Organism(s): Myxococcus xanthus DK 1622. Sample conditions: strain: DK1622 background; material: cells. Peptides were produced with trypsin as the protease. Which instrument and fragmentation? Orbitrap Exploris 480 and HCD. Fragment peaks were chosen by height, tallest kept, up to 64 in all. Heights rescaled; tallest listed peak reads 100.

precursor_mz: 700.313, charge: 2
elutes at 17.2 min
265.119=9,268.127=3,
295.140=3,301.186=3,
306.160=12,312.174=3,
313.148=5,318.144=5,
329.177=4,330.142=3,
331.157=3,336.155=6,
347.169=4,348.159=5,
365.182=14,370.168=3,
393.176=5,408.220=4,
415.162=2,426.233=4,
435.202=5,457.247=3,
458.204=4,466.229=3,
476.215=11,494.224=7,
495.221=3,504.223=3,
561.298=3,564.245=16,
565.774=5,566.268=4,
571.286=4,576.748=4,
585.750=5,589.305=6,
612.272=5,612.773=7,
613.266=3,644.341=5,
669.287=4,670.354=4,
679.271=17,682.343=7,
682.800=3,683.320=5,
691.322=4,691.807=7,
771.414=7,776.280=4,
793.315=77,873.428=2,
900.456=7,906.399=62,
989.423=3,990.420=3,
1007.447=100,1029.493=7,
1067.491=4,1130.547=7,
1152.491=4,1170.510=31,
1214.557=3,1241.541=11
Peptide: GTAYTINDEEMR
Est. probability: 0.99
Molecular formula: C57H90N16O23S | Calculated monoisotopic mass: 1398.6085 Da | Share of listed intensity explained: 72% | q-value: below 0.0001 | Protein match: Radical SAM domain protein (MXAN_5510, Q1D120) | Neutral mass: 1398.611 Da | Residues the ladder does not order: G1-T2, M11-R12
Fragment ions:
- 1007.447: y8+
- 793.315: y6+
- 906.399: y7+
- 1170.510: y9+
- 679.271: y5+
- 564.245: y4+
- 365.182: a4+
- 306.160: y2+
- 1241.541: y10+
- 476.215: b5-H2O+
- 265.119: YT internal
- 494.224: b5+
- 612.773: y10-H2O++ 13C
- 336.155: TAY internal
- 393.176: b4+
- 612.272: y10-H2O++
- 435.202: y3+
- 318.144: TAY-H2O internal
- 776.280: y6-NH3+
- 1152.491: y9-H2O+
- 576.748: y9-H2O++
- 495.221: y8-H2O++
- 990.420: y8-NH3+
- 466.229: a5+
- 504.223: y8++